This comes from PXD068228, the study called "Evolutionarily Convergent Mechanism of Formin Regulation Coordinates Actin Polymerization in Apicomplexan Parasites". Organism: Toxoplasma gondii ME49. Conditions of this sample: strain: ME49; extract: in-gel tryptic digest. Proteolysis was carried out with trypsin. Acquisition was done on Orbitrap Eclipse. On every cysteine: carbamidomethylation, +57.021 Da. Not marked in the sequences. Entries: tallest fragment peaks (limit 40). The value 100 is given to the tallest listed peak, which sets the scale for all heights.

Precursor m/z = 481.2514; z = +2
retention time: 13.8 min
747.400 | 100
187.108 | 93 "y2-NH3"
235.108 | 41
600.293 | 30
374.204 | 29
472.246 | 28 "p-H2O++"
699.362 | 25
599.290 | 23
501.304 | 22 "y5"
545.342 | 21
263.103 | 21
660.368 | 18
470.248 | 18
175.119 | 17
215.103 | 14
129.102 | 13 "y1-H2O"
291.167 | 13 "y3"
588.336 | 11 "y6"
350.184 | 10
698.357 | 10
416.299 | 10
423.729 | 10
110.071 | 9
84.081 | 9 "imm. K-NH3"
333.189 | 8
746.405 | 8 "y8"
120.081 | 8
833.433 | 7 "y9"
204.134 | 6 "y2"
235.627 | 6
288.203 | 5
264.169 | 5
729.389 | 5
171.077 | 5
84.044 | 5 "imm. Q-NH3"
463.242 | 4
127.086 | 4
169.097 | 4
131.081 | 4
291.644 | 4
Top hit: QSGTSPLSGK
Reliability: firm
Modifications: none
Monoisotopic mass: 960.4876 Da
Precursor error: +0.6 ppm
Explained intensity: 32%
Cleavages seen: 6 of 9
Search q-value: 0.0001
Source protein: RSC6/BAF60A-like with A SWIB domain, related protein (TGME49_248120, S8G9L3)
Location: 70-79
Precursor neutral mass: 960.488 Da